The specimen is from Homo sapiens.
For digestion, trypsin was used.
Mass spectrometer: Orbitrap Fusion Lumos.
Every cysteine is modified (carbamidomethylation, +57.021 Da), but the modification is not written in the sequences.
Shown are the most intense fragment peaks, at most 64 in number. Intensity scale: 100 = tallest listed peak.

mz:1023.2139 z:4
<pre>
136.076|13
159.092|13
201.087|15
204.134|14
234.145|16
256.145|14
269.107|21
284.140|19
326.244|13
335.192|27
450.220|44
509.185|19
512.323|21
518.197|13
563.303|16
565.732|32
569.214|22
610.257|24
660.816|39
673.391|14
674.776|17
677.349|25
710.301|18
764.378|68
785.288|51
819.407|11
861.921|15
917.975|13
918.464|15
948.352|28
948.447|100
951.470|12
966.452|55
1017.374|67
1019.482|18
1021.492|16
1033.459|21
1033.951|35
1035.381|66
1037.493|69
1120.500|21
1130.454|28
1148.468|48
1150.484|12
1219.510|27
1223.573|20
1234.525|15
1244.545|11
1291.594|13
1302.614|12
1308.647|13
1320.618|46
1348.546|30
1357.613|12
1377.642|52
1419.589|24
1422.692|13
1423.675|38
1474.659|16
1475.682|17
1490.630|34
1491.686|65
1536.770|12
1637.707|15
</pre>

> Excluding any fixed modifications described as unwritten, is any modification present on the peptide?
Yes, this peptide carries oxidation on M22 and oxidation on W30.

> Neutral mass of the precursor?
By the relation M = (m/z − 1.00728) × 4, M is 4088.826 Da.

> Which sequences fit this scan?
{"HMNADTDYSIAEAAFNKGETAM[Oxidation]TINGPWAW[Oxidation]SNIDTSK": "probable"}

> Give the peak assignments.
immonium Y 136.076, y(3)-H2O^2 159.092, internal-AE 201.087, y(2) 234.145, internal-PW-CO 256.145, b(2) 269.107, internal-PW 284.140, y(3) 335.192, y(4) 450.220, b(9)-H2O^2 509.185, b(9)^2 518.197, y(5) 563.303, b(10)-H2O^2 565.732, b(5) 569.214, b(11)^2 610.257, y(11)^2 660.816, b(12)^2 674.776, y(6) 677.349, b(13)^2 710.301, y(7) 764.378, b(7) 785.288, b(8) 948.352, y(8)-H2O 948.447, y(8) 966.452, b(9)-H2O 1017.374, y(9)-H2O 1019.482, b(19)^2 1033.459, b(9) 1035.381, y(9) 1037.493, b(10)-H2O 1130.454, b(10) 1148.468, b(11) 1219.510, y(10) 1223.573, b(23)-H2O^2 1234.525, y(23)-H2O^2 1291.594, y(11)-H2O 1302.614, y(11) 1320.618, b(12) 1348.546, y(12) 1377.642, b(13) 1419.589, y(13)-NH3 1474.659, b(14) 1490.630, y(13) 1491.686